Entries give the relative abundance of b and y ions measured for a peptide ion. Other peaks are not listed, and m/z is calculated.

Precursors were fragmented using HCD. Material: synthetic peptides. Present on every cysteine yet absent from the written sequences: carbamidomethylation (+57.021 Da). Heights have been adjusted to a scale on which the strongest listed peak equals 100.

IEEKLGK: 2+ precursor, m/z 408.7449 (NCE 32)
147.113	70	y1
204.134	21	y2
223.160	2	y4^2
243.134	27	b2
317.218	40	y3
445.313	17	y4
500.271	24	b4
574.356	100	y5
670.377	2	b6
703.398	93	y6

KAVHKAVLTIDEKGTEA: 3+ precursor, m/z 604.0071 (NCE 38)
200.139	16	b2
219.098	7	y2
282.684	14	b5^2
299.208	23	b3
318.203	28	b6^2
320.145	2	y3
367.737	35	b7^2
424.279	30	b8^2
436.267	100	b4
474.803	16	b9^2
505.262	63	y5
531.345	5	b10^2
564.362	23	b5
588.859	5	b11^2
634.304	40	y6
635.399	33	b6
653.380	5	b12^2
717.427	7	b13^2
734.467	40	b7
745.938	2	b14^2
749.331	77	y7
756.407	5	y14^2
841.460	2	y16^2
847.551	14	b8
862.415	30	y8
948.599	12	b9
963.463	30	y9
1076.547	7	y10
1175.615	2	y11
1246.652	2	y12

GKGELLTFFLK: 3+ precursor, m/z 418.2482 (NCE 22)
147.113	7	y1
186.124	7	b2
243.140	3	b5^2
260.197	10	y2
277.670	8	y4^2
299.682	6	b6^2
328.194	16	y5^2
350.205	7	b7^2
372.188	9	b4
384.736	4	y6^2
407.265	27	y3
485.272	70	b5
554.334	46	y4
598.356	23	b6
655.381	100	y5
699.404	4	b7
768.465	6	y6

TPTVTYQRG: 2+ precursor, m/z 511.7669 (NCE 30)
199.108	35	b2
232.140	3	y2
300.155	9	b3
360.199	7	y3
399.224	8	b4
412.717	2	y7^2
461.243	72	y8^2
500.271	2	b5
523.262	22	y4
624.310	100	y5
723.378	40	y6
824.426	64	y7
921.479	6	y8

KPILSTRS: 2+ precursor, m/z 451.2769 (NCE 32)
226.155	3	b2
339.239	2	b3
387.229	20	y7^2
450.231	1	y4
563.315	36	y5
676.399	35	y6
773.452	100	y7

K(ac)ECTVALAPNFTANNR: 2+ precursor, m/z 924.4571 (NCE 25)
175.119	1	y1
289.162	2	y2
300.155	10	b2
403.205	3	y3
460.186	9	b3
474.242	3	y4
561.234	9	b4
575.290	6	y5
660.302	10	b5
722.358	3	y6
731.339	11	b6
774.883	1	y14^2
836.401	1	y7
844.423	12	b7
915.460	22	b8
933.454	100	y8
1004.491	63	y9
1117.575	31	y10
1188.612	54	y11
1273.625	1	b11
1287.680	11	y12
1388.728	7	y13
1548.759	7	y14

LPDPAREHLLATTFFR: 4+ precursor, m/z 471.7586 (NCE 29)
175.119	17	y1
211.144	6	b2
235.132	3	y3^2
285.655	4	y4^2
306.159	2	b8^3
322.187	25	y2
326.171	9	b3
343.854	5	b9^3
381.549	3	b10^3
405.228	5	b11^3
458.735	100	b8^2
469.256	53	y3
515.277	75	b9^2
520.288	28	y13^3
558.630	3	y14^3
570.303	49	y4
571.819	20	b10^2
590.981	60	y15^3
607.338	19	b11^2
657.862	6	b12^2
671.351	45	y5
731.402	3	y12^2
742.388	58	y6
779.405	2	b7
779.928	66	y13^2
837.442	17	y14^2
855.472	19	y7
916.464	11	b8
968.556	2	y8
1029.548	4	b9

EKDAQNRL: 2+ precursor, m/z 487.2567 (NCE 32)
258.145	2	b2
288.203	4	y2
373.172	4	b3
402.246	18	y3
421.709	11	b7^2
422.735	18	y7^2
530.305	23	y4
601.342	45	y5
716.369	100	y6
844.464	1	y7